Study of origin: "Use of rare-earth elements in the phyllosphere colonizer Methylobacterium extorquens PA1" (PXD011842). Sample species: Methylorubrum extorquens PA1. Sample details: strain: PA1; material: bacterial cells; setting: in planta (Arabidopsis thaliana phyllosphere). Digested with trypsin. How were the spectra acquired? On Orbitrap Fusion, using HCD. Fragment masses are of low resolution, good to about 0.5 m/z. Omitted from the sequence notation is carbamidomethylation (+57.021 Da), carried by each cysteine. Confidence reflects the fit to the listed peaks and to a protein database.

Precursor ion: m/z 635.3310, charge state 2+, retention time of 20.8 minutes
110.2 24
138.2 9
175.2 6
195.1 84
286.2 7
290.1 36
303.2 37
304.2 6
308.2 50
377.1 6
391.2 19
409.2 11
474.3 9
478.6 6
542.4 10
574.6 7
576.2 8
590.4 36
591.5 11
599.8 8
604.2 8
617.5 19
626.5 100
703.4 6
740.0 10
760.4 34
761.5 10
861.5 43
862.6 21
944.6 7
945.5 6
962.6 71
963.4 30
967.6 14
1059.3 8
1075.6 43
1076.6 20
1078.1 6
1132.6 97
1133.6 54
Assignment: HGLTTGISAEQR, probability 99%
Modifications: none
Formula: C52H88N18O19
Calculated monoisotopic mass: 1268.6473 Da
Cleavages seen: 9 of 11
Neutral mass: 1268.647 Da
Peak labels:
110.2 24 none
138.2 9 none
175.2 6 y1
195.1 84 b2
286.2 7 y2-NH3
290.1 36 none
303.2 37 y2
304.2 6 none
308.2 50 b3
377.1 6 none
391.2 19 b4-H2O
409.2 11 b4
474.3 9 none
478.6 6 none
542.4 10 none
574.6 7 none
576.2 8 none
590.4 36 y5
591.5 11 y5 isotope
599.8 8 none
604.2 8 none
617.5 19 none
626.5 100 parent-H2O++
703.4 6 y6
740.0 10 none
760.4 34 y7
761.5 10 y7 isotope
861.5 43 y8
862.6 21 y8 isotope
944.6 7 y9-H2O
945.5 6 none
962.6 71 y9
963.4 30 y9 isotope
967.6 14 b10
1059.3 8 none
1075.6 43 y10
1076.6 20 y10 isotope
1078.1 6 none
1132.6 97 y11
1133.6 54 y11 isotope